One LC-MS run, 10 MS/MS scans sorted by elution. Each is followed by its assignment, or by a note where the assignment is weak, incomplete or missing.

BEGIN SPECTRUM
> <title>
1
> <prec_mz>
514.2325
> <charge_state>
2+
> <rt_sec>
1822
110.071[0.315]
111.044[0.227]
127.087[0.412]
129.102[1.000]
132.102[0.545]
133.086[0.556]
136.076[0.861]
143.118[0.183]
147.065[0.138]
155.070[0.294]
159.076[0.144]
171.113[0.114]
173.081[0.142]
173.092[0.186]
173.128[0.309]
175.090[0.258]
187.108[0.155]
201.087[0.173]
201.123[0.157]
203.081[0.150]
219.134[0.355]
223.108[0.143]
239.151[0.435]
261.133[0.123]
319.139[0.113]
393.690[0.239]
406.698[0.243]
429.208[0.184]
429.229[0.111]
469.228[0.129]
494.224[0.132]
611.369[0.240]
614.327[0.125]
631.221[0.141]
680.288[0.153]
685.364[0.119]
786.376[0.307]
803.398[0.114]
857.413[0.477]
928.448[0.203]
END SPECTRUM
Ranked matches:
#1 KSYDDAESL: 0.90
Modified residues: none
Calculated mass: 1026.4506 Da
Bonds covered: 4 of 8
Organism: Homo sapiens
Fragment annotation: 132.102 [y1], 136.076 [immonium Y], 201.123 [y2-H2O], 219.134 [y2], 494.224 [b4], 680.288 [b6]

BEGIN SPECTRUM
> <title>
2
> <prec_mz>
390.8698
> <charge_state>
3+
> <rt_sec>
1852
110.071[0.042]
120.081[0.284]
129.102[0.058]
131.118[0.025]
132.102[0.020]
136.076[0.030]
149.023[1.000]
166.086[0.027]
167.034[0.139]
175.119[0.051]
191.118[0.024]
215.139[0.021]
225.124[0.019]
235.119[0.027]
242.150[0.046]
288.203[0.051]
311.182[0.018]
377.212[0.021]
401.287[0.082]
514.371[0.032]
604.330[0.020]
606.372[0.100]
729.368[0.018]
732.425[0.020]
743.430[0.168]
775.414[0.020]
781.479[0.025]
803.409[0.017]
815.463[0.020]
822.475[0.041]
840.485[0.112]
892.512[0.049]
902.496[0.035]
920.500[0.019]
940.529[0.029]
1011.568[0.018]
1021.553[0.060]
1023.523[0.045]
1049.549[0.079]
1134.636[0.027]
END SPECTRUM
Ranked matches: no reliable match

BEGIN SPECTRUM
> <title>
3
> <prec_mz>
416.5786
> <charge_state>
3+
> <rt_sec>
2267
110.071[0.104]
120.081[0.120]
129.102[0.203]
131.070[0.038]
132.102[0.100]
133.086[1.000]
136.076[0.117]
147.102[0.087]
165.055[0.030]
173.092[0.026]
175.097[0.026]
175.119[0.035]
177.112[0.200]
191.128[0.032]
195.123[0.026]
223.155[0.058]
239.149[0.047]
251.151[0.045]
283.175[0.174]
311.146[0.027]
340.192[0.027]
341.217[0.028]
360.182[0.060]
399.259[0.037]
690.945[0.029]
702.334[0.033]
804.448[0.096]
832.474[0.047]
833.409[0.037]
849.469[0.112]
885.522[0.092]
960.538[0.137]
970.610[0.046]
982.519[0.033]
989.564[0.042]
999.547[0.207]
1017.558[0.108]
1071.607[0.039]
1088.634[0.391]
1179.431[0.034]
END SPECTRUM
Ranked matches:
#1 RRYENLKGVL: 0.90
Modified residues: none
Calculated mass: 1246.7146 Da
Bonds covered: 4 of 9
Organism: Homo sapiens
Fragment annotation: 132.102 [y1], 136.076 [immonium Y], 360.182 [b5++], 399.259 [y4-NH3], 702.334 [b5-NH3], 960.538 [b7], 989.564 [a8], 999.547 [b8-H2O], 1017.558 [b8]

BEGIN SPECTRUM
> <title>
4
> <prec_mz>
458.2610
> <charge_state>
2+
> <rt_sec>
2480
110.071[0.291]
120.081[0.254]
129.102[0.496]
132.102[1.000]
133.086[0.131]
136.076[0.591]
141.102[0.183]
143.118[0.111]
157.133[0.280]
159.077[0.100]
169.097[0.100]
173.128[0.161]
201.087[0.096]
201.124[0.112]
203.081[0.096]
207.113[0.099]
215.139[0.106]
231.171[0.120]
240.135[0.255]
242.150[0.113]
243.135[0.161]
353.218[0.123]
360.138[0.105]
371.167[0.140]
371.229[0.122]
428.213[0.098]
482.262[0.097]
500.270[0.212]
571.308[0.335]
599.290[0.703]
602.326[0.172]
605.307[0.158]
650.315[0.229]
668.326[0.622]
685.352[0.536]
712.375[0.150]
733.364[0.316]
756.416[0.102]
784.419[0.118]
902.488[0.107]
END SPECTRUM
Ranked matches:
#1 KELEANVL: 0.90
Modified residues: none
Calculated mass: 914.5073 Da
Bonds covered: 5 of 7
Organism: Homo sapiens
Fragment annotation: 132.102 [y1], 231.171 [y2], 240.135 [b2-H2O], 353.218 [b3-H2O], 371.229 [b3], 428.213 [LEAN internal], 482.262 [b4-H2O], 500.270 [b4], 571.308 [b5], 668.326 [b6-NH3], 685.352 [b6], 784.419 [b7]

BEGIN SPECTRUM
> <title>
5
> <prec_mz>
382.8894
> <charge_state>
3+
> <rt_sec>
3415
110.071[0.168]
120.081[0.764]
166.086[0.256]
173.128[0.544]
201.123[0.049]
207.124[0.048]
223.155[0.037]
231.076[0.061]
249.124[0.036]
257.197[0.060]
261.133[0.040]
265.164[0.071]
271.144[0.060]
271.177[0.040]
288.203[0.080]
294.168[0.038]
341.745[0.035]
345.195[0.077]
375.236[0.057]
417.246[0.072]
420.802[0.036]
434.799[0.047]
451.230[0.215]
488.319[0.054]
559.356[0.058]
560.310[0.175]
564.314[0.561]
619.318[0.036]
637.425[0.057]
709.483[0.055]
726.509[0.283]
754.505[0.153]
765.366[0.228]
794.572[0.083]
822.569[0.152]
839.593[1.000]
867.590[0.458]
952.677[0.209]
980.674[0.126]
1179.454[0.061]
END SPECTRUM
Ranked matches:
#1 HRFFASLRL: 0.85
Modified residues: none
Calculated mass: 1145.6458 Da
Bonds covered: 4 of 8
Organism: Homo sapiens
Fragment annotation: 110.071 [immonium H], 120.081 [immonium F], 271.177 [y2-NH3], 288.203 [y2], 294.168 [b2], 488.319 [y4], 559.356 [y5]

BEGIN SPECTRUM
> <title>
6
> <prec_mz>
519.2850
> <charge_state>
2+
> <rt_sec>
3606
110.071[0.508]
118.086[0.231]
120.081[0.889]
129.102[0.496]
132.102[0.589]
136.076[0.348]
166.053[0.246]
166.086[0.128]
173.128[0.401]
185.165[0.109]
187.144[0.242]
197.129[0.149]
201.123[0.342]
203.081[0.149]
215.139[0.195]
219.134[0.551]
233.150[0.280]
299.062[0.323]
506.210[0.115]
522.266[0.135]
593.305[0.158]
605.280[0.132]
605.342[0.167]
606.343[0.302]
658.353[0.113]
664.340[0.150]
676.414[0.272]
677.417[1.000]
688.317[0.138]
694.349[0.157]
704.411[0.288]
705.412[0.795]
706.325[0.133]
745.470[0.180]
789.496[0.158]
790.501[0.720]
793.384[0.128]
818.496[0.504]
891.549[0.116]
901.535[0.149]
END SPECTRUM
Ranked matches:
#1 HEALAAAELL: 0.90
Modified residues: none
Calculated mass: 1036.5553 Da
Bonds covered: 5 of 9
Organism: Homo sapiens
Fragment annotation: 110.071 [immonium H], 132.102 [y1], 522.266 [b5], 593.305 [b6], 664.340 [b7], 793.384 [b8]

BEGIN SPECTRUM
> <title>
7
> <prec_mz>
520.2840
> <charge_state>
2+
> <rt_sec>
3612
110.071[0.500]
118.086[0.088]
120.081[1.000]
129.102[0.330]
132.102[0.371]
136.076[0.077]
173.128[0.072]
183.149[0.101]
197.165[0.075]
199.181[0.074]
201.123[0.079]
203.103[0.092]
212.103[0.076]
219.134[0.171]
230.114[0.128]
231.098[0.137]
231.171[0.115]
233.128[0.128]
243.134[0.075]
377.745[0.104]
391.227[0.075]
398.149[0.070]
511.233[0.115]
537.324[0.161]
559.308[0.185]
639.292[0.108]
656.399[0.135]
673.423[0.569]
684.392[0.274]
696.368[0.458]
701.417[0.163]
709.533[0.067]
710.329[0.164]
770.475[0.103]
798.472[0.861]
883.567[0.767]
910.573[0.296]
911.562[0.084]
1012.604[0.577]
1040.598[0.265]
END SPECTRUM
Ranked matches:
#1 HEMLQAVVL: 0.99
Modified residues: none
Calculated mass: 1038.5532 Da
Bonds covered: 6 of 8
Organism: Homo sapiens
Fragment annotation: 110.071 [immonium H], 132.102 [y1], 231.171 [y2], 398.149 [b3], 511.233 [b4], 639.292 [b5], 710.329 [b6]

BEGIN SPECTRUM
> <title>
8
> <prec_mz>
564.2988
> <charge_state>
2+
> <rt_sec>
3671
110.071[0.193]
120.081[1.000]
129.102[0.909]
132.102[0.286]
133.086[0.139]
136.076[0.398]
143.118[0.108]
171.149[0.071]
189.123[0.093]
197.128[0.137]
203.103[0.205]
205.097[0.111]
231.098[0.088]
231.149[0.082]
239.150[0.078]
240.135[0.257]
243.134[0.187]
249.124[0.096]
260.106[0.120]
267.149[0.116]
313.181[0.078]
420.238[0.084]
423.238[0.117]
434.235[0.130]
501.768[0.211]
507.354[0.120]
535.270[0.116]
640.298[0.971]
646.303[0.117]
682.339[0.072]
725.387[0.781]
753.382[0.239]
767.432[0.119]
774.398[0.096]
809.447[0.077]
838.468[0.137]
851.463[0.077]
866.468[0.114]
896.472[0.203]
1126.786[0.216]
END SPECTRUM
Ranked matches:
#1 KEMQKFFGL: 0.55
Fragment annotation: 120.081 [immonium F], 132.102 [y1], 189.123 [y2], 240.135 [b2-H2O], 774.398 [b6-H2O]

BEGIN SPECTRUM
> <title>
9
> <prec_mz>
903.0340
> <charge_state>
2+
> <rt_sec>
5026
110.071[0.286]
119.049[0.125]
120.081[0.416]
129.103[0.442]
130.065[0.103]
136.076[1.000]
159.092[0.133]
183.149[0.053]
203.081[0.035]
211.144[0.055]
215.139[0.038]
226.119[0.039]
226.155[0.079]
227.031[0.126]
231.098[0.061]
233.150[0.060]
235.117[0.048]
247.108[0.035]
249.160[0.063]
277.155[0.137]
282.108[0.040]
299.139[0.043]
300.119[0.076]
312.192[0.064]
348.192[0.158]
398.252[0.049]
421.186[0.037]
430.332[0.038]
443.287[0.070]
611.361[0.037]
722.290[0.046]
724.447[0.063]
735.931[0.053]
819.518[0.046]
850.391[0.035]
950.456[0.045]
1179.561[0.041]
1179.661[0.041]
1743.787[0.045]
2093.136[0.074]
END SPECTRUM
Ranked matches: none found

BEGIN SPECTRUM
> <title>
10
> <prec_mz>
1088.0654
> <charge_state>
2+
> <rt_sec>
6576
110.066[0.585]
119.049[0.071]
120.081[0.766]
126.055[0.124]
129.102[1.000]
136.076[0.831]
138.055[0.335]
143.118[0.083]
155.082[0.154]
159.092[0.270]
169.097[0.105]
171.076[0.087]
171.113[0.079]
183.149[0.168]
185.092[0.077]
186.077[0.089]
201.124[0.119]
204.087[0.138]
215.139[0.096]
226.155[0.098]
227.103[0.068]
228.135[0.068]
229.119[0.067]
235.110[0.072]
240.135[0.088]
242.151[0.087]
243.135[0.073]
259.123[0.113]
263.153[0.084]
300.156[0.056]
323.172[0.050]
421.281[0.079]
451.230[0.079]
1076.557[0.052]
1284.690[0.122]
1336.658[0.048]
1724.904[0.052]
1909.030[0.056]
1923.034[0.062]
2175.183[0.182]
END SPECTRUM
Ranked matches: no confident match

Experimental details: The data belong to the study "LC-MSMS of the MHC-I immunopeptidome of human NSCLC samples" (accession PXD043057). organism=Homo sapiens. Proteogenomic study of the MHC class I immunopeptidome of primary non-small cell lung cancer tumors, using sample-specific RNA-seq databases to identify MHC I-associated peptides and classify them as mutated or unmutated tumor antigens. All runs are tumor samples from individual patients, some injected twice, with no treatment or control groups. The sample: material: lung tumor tissue; clinical group: non-small cell lung carcinoma; extract: MHC class I immunoprecipitation (W6/32), eluted peptides. Note that the peptides were measured with no protease digestion. The instrument used was orbitrap.